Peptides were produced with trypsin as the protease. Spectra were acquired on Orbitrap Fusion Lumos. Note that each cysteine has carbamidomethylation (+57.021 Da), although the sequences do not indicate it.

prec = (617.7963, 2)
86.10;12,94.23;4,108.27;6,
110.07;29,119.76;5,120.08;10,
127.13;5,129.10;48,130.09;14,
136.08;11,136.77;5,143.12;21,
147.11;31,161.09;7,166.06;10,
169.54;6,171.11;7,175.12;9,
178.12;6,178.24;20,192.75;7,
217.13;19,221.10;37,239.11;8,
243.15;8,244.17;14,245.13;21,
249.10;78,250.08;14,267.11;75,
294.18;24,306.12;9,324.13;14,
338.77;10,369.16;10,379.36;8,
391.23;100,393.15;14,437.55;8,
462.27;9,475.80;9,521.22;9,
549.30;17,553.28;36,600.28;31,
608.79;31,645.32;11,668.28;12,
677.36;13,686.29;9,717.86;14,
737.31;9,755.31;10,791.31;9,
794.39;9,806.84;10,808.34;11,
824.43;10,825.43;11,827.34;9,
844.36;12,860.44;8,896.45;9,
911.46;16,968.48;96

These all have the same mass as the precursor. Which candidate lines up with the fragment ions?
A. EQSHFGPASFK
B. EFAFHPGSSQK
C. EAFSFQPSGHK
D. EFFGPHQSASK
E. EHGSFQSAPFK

E

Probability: 0.99
Identified fragments: [(110.07, "immonium H"), (120.08, "immonium F"), (129.10, "y_1-H2O"), (130.09, "y_1-NH3"), (147.11, "y_1"), (217.13, "int PF-CO"), (239.11, "a_2"), (245.13, "int PF"), (249.10, "b_2-H2O"), (267.11, "b_2"), (294.18, "y_2"), (306.12, "b_3-H2O"), (324.13, "b_3"), (391.23, "y_3"), (393.15, "b_4-H2O"), (462.27, "y_4"), (549.30, "y_5"), (553.28, "y_10++"), (608.79, "prec-H2O++"), (668.28, "b_6-H2O"), (677.36, "y_6"), (686.29, "b_6"), (755.31, "b_7-H2O"), (824.43, "y_7"), (825.43, "y_7 M+1"), (844.36, "b_8"), (911.46, "y_8"), (968.48, "y_9")]